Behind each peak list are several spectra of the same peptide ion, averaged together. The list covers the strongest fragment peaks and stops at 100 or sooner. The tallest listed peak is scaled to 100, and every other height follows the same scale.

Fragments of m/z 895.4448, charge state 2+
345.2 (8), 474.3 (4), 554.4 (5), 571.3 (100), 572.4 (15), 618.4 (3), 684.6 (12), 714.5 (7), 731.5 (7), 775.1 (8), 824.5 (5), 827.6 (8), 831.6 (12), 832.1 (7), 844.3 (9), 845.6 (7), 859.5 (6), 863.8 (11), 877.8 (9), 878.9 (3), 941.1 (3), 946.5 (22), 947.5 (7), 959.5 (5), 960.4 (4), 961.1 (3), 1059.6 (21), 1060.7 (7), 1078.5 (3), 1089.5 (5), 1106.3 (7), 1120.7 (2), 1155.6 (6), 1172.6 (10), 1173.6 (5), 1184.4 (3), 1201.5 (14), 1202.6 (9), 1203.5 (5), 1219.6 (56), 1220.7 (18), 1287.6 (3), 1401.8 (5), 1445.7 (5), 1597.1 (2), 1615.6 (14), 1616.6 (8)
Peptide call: AAVM[+15.9949]NDILDM[+15.9949]IPEGIR
Estimated confidence: 99%
Could also be: none
PTMs: oxidation on M4 and oxidation on M10
Monoisotopic mass: 1788.8750 Da
Cleavages seen: 13 of 15
From protein: Pre-mRNA-splicing factor spp42 (spp42, O14187)
Residues: 710-725
Species: Schizosaccharomyces pombe
Peak identities: y5 = 571.3, b11 = 1219.6, y8 = 946.5, y9 = 1059.6, b11 13C = 1220.7, y5 13C = 572.4, b11-H2O = 1201.5, b15 = 1615.6, y7 = 831.6, y6 = 684.6, y10 = 1172.6, b8 = 844.3, y13++ = 775.1, b8-NH3 = 827.6, b15 13C = 1616.6, y3 = 345.2, b10 = 1106.3, y8 13C = 947.5, y9 13C = 1060.7, b7-NH3 = 714.5, b7 = 731.5, y10-NH3 = 1155.6, y12 = 1401.8, b9 = 959.5, b13 = 1445.7, y10 13C = 1173.6, y14++ = 824.5, b10-NH3 = 1089.5, y5-NH3 = 554.4, b9 13C = 960.4, y4 = 474.3, y11 = 1287.6, a10 = 1078.5, b6 = 618.4

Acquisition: Origin (species): Schizosaccharomyces pombe. Which fragmentation method? CID. The fragment scans are low resolution (about ±0.5 m/z).